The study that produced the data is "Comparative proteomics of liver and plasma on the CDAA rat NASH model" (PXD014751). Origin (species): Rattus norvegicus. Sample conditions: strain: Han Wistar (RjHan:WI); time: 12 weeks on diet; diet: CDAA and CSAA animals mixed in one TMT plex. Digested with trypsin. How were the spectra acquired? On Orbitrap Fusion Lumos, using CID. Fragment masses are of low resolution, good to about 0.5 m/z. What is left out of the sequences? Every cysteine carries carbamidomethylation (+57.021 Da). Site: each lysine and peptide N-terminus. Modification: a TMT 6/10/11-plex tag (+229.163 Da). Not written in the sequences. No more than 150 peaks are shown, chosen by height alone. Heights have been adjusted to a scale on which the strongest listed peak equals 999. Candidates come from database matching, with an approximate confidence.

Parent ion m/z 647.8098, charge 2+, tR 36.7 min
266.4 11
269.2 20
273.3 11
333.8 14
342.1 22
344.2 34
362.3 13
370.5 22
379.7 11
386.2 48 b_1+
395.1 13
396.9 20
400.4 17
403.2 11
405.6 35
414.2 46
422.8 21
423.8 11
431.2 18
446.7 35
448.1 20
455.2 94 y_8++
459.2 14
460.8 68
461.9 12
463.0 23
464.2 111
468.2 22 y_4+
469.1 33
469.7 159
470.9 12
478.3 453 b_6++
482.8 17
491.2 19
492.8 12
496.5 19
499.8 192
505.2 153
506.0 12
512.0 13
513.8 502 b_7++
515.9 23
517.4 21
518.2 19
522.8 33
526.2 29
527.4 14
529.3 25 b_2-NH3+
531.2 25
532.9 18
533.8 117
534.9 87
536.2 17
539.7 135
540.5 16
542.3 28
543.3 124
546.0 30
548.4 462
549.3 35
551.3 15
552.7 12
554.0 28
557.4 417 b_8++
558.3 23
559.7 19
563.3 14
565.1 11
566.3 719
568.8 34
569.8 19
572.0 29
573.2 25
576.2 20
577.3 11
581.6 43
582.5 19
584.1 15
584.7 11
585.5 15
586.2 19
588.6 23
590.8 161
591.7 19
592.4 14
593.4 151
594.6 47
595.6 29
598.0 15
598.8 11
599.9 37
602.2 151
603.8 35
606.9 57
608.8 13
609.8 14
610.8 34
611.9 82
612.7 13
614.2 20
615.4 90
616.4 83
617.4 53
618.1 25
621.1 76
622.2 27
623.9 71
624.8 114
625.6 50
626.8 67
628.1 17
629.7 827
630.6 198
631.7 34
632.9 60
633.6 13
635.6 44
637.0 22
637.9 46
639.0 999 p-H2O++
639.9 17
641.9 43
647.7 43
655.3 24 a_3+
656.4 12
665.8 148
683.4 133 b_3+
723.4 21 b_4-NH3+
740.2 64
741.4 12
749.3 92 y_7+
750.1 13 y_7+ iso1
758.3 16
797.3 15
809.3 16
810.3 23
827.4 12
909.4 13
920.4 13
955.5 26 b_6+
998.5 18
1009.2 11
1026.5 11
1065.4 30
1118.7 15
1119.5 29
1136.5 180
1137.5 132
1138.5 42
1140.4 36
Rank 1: RCHGSQASY
Confidence: very strong
Modifications: only the fixed ones; Precursor error: -2.8 ppm; Explained intensity: 28%; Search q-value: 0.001; Observed mass: 1293.605 Da